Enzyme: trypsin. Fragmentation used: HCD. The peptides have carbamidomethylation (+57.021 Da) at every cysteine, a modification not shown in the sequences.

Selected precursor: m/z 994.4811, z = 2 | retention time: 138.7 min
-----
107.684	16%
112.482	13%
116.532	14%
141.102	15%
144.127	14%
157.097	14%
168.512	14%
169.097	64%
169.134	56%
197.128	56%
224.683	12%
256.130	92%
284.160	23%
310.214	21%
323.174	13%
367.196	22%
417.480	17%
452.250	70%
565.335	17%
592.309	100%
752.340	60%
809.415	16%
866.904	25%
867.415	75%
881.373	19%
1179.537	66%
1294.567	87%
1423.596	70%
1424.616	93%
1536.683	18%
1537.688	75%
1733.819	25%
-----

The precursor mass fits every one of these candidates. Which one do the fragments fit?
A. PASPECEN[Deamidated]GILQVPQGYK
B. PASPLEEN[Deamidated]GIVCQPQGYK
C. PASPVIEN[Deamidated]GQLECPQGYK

Best fit: C

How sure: 99%
Annotated peaks:
m/z 141.102: a2+
m/z 169.097: b2+
m/z 169.134: internal PV-CO
m/z 197.128: internal PV
m/z 256.130: b3+
m/z 284.160: internal SPV
m/z 310.214: internal PVI
m/z 367.196: y3+
m/z 452.250: b5+
m/z 565.335: b6+
m/z 592.309: y5+
m/z 752.340: y6+
m/z 809.415: b8+
m/z 866.904: y15++
m/z 881.373: y7+
m/z 1179.537: y10+
m/z 1294.567: y11+
m/z 1423.596: y12+
m/z 1536.683: y13+